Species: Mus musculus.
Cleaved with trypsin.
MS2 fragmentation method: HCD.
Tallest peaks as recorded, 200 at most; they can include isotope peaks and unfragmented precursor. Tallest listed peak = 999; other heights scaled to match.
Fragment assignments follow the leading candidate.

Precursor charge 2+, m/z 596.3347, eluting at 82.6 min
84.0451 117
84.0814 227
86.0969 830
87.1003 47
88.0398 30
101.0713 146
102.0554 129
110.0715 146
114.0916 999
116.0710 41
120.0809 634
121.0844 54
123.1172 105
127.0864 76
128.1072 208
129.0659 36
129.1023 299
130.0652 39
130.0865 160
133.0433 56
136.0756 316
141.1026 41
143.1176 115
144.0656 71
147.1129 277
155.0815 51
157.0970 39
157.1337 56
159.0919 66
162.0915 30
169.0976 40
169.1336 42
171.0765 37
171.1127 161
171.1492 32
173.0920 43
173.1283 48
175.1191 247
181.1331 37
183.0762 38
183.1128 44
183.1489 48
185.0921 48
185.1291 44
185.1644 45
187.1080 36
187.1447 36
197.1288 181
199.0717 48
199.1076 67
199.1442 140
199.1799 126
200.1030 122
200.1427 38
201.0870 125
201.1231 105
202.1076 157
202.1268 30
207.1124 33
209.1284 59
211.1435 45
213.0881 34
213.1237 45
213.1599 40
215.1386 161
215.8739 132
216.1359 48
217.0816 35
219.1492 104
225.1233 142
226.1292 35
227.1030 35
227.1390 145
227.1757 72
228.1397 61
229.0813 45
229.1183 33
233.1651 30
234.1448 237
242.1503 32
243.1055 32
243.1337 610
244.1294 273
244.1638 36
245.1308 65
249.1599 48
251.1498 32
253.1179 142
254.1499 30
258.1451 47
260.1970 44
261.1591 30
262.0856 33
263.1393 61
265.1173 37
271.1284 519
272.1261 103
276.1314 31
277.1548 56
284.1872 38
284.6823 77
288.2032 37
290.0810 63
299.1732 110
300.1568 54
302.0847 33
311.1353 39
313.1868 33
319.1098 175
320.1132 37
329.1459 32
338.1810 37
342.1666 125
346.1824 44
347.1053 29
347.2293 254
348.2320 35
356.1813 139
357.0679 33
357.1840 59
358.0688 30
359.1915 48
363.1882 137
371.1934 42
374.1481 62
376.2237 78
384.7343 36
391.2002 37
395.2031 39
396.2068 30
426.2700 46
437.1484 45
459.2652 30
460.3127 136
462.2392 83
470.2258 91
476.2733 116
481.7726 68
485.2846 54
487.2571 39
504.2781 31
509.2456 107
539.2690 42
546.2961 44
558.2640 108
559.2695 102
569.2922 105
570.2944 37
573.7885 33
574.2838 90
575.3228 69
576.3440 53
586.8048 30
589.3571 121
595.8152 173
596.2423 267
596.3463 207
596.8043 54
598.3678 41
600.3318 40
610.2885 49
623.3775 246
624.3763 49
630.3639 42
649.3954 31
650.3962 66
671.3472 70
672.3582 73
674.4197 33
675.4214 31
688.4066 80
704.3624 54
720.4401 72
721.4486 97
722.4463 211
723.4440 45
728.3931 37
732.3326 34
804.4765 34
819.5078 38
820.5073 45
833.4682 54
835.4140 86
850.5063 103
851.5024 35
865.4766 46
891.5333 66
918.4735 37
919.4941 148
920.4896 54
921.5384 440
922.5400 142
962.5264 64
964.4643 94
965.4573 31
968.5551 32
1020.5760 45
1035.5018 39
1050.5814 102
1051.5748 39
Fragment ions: 147.1129 y1 +K | 234.1448 y2 +S | 347.2293 y3 +L | 460.3127 y4 +I | 623.3775 y5 +Y | 722.4463 y6 +V | 850.5063 y7 +Q | 921.5384 y8 +A | 1050.5814 y9 +E | 271.1284 b2 +(+42.01)-VE | 342.1666 b3 +A | 470.2258 b4 +Q | 569.2922 b5 +V | 129.1023 y1-H2O | 130.0865 y1-NH3 | 216.1359 y2-H2O | 253.1179 b2-H2O | 114.0916 a1 | 243.1337 a2 | 173.0920 internal-EA-CO | 173.1283 internal-LS-CO | 183.0762 internal-EA-H2O | 183.1128 internal-LS-H2O | 199.1799 internal-IL-CO | 200.1030 internal-AQ | 201.0870 internal-EA | 201.1231 internal-LS | 227.1757 internal-IL | 249.1599 internal-YI-CO | 263.1393 internal-VY | 277.1548 internal-YI | 299.1732 internal-AQV | 311.1353 internal-EAQ-H2O | 329.1459 internal-EAQ | 376.2237 internal-VYI | 391.2002 internal-QVY | 504.2781 internal-QVYI | 84.0451 Imm-E-H2O | 84.0814 Imm-K-NH3 | 86.0969 Imm-L/I | 101.0713 Imm-Q | 102.0554 Imm-E | 136.0756 Imm-Y | 87.1003 Imm-L/I isotope | 202.1268 internal-LS isotope | 348.2320 y3 isotope | 570.2944 b5 isotope | 624.3763 y5 isotope | 723.4440 y6 isotope | 851.5024 y7 isotope | 922.5400 y8 isotope
Suggested sequence: (+42.01)-VEAQVYILSK (probable)
Modified residues: acetylation on the N-terminus | Theoretical neutral mass: 1190.6547 Da | Explained intensity: 45% | Backbone bonds with an ion: 9 of 9 | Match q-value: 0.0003 | Observed mass: 1190.655 Da | Residues whose order the peaks leave open: none